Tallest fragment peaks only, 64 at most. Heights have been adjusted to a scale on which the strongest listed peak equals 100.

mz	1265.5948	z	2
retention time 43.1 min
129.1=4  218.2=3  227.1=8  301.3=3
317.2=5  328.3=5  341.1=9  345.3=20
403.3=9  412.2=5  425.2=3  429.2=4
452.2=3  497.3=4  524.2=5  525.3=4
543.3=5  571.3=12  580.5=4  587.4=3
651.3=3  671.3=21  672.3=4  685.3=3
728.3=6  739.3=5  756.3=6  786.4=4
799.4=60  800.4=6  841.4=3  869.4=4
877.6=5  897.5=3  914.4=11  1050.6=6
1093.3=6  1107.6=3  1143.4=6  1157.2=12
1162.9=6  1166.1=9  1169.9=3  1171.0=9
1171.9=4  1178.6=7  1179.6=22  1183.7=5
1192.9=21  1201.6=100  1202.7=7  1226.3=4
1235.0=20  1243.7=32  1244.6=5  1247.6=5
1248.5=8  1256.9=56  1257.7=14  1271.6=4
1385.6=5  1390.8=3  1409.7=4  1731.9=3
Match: TSRPENAIIYNNNEDFQVGQAK + a sodium ion in place of a proton (+21.982 Da) (site open) - 0.90
From protein: Transketolase (TKT, P29401) | Position in protein: 472-493
Ions assigned:
129.1=4(y1-H2O)  218.2=3(y2)  227.1=8(n/a)  301.3=3(n/a)
317.2=5(a3)  328.3=5(n/a)  341.1=9(n/a)  345.3=20(b3)
403.3=9(y4)  412.2=5(n/a)  425.2=3(b4-NH3)  429.2=4(n/a)
452.2=3(n/a)  497.3=4(n/a)  524.2=5(n/a)  525.3=4(n/a)
543.3=5(a5)  571.3=12(b5)  580.5=4(n/a)  587.4=3(n/a)
651.3=3(n/a)  671.3=21(n/a)  672.3=4(n/a)  685.3=3(b6)
728.3=6(a7)  739.3=5(b7-NH3)  756.3=6(b7)  786.4=4(n/a)
799.4=60(n/a)  800.4=6(n/a)  841.4=3(a8)  869.4=4(b8)
877.6=5(n/a)  897.5=3(y8-NH3)  914.4=11(y8)  1050.6=6(n/a)
1093.3=6(n/a)  1107.6=3(n/a)  1143.4=6(n/a)  1157.2=12(b20^2+ or y10)
1162.9=6(n/a)  1166.1=9(n/a)  1169.9=3(n/a)  1171.0=9(n/a)
1171.9=4(n/a)  1178.6=7(n/a)  1179.6=22(n/a)  1183.7=5(n/a)
1192.9=21(b21^2+)  1201.6=100(n/a)  1202.7=7(n/a)  1226.3=4(n/a)
1235.0=20(n/a)  1243.7=32(n/a)  1244.6=5(n/a)  1247.6=5(n/a)
1248.5=8(n/a)  1256.9=56(precursor-H2O^2+)  1257.7=14(n/a)  1271.6=4(y11)
1385.6=5(y12)  1390.8=3(n/a)  1409.7=4(n/a)  1731.9=3(n/a)

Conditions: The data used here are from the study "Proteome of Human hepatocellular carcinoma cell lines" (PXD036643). The origin of the sample is Homo sapiens. The sample: run type: fraction series; strain: HCCLM3; material: cultured cells; health: hepatocellular carcinoma; medium: DMEM with 10% fetal bovine serum; extract: whole-cell lysate tryptic peptides, high-pH reversed-phase fractionated; fraction: 3. The protease here was trypsin. Which instrument and fragmentation? Q Exactive HF and HCD. Fragment m/z values are accurate only to about 0.5.